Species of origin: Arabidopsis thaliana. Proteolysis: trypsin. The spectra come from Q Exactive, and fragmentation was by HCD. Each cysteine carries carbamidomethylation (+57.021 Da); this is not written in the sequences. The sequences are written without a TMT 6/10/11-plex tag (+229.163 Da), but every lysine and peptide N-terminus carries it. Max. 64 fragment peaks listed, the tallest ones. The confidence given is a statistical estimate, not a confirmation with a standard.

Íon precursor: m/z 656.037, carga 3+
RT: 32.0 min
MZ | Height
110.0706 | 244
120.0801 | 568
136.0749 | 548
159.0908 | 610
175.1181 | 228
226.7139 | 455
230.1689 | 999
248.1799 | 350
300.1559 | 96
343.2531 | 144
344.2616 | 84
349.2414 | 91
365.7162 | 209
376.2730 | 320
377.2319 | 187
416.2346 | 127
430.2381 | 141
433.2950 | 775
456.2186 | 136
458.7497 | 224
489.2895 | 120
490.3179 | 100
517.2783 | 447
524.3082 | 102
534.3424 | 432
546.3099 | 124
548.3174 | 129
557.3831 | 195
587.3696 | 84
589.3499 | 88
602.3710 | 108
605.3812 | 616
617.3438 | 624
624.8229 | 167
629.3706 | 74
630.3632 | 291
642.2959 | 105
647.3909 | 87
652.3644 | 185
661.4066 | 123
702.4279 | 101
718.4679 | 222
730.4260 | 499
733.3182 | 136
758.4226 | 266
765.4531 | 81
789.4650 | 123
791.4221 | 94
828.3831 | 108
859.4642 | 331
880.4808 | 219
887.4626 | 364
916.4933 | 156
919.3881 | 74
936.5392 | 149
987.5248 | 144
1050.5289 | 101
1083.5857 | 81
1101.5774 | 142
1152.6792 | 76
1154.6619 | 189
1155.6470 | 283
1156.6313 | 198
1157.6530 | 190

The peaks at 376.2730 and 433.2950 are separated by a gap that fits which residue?
Observed difference: 57.0220. Matching residue: glycine (G). Residue mass: 57.0215.

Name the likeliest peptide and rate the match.
SATGALEGANFLATGK
Posterior probability: 0.99
Other contenders: none in contention

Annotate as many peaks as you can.
Imm-F	120.0801
tag ion	230.1689
int. LEG	300.1559
y1	376.2730
y2	433.2950
b3	489.2895
y3	534.3424
b4	546.3099
y4-H2O	587.3696
a5	589.3499
y4	605.3812
b5	617.3438
a6	702.4279
y5	718.4679
b6	730.4260
b7	859.4642
b8	916.4933
b9	987.5248
b10	1101.5774

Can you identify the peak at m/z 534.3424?
The signal at m/z 534.3424 corresponds to y3, namely the last 3 residues (TGK), charge 1+.